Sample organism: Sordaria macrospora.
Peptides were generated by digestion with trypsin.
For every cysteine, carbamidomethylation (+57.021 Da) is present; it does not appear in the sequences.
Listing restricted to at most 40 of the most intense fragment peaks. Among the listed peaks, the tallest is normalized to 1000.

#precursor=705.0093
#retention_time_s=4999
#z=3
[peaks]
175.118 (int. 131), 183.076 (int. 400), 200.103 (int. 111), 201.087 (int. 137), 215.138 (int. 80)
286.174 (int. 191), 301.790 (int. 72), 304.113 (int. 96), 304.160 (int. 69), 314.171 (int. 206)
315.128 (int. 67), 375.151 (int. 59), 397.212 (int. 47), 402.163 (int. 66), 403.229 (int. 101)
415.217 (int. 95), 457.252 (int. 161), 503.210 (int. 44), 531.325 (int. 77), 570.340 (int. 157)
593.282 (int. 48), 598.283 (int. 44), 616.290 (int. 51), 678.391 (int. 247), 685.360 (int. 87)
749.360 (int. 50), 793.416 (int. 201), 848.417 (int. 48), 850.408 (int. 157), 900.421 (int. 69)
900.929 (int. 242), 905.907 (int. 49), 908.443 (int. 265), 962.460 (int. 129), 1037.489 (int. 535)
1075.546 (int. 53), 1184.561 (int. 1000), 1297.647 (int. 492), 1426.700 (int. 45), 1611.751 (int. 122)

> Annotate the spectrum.
y1 = 175.118; b2-H2O = 183.076; internal AQ = 200.103; b2 = 201.087; internal LT = 215.138; a3 = 286.174; internal TSD = 304.113; y2 = 304.160; b3 = 314.171; internal DAQ = 315.128; internal TSDA = 375.151; y6(2+) = 397.212; internal SDAQ = 402.163; y3 = 403.229; b4 = 415.217; y4 = 531.325; y5 = 678.391; y6 = 793.416; y15(2+) = 900.421; y7 = 908.443; y8 = 1037.489; y9 = 1184.561; y10 = 1297.647; y13 = 1611.751

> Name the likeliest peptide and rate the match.
[Acetyl]-SALTSDAQLFEDDFKVER (99%)
Probable co-eluting peptide: GIDVQQVSLVINYDLPANR (3+), giving y4 = 457.252; y6 = 685.360; y7 = 848.417; y8 = 962.460; y9 = 1075.546